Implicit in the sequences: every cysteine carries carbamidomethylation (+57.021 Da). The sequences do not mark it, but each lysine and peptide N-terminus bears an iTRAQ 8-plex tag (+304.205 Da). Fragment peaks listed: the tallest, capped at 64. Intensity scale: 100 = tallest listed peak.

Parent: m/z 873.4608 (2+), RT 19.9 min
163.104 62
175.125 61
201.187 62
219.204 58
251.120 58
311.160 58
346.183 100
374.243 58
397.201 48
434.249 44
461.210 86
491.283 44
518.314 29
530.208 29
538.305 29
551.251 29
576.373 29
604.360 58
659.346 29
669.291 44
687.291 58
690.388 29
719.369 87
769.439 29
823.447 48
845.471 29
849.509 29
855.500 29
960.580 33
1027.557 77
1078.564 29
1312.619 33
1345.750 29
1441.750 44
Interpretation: EGLDLQVPEDGNR
Estimated confidence: good
Precursor mass error: +9.8 ppm; Matched intensity: 21%; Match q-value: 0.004; Observed mass: 1744.907 Da; Residues whose order the peaks leave open: G2-L3, D4-E9, G11-R13
Assigned peaks: 346.183 = y3, 461.210 = y4, 604.360 = b3, 434.249 = b1, 669.291 = y6-H2O

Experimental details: The sample was sourced from Rattus norvegicus. Sample conditions: strain: Sprague-Dawley; material: whole brain tissue; time: 24 h after surgery; mixed groups: cecal ligation and puncture sepsis and sham surgery. Proteolysis was carried out with trypsin. The instrument in this experiment was TripleTOF 5600.